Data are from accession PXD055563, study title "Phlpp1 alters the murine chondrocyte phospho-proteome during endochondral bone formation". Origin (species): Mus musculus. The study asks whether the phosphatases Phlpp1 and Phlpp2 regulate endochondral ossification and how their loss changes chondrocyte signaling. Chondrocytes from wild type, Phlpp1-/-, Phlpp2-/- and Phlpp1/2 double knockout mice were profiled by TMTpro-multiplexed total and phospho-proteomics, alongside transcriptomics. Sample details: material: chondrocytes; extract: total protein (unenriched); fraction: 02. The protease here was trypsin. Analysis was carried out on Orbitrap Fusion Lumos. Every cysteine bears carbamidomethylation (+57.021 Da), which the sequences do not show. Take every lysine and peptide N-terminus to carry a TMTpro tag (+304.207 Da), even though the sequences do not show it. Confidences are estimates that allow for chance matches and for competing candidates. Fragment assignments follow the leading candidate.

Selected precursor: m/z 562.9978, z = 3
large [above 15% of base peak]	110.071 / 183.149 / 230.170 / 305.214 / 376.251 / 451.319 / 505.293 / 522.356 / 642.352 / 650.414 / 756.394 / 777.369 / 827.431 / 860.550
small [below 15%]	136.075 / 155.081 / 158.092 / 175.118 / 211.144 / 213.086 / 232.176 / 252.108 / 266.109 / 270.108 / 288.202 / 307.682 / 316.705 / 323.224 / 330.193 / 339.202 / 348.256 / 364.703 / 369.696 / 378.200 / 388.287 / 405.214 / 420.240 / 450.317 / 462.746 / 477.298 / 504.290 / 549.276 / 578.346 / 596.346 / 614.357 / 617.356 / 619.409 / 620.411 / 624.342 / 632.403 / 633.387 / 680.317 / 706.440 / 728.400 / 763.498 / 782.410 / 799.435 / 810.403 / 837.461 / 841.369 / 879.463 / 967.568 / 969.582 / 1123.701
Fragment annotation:
b_4	756.394
b_3	642.352
b_2	505.293
y_1	451.319
b_5	827.431
y_2	522.356
imm H	110.071
tag ion	305.214
internal PL-CO	183.149
y_3	650.414
b_1	376.251
y_5	860.550
y_3-NH3	633.387
y_4	763.498
b_5-NH3	810.403
a_3	614.357
a_2	477.298
internal PL	211.144
b_3-H2O	624.342
internal PLQ	339.202
b_4-H2O(2+)	369.696
a_1	348.256
a_4	728.400
b_5-H2O(2+)	405.214
internal HN	252.108
a_5	799.435
y_3-H2O	632.403
b_6(2+)	462.746
Peptide candidates:
- AEHNAPLQAK [99%]
Modified residues: only the fixed ones; Formula: C62[13C]14H125N17[15N]4O21; Monoisotopic mass: 1685.9710 Da; Share of listed intensity explained: 75%; Cleavages seen: 9 of 9; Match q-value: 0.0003; Protein's organism: Mus musculus; Observed mass: 1685.972 Da; Order not shown by the fragments: none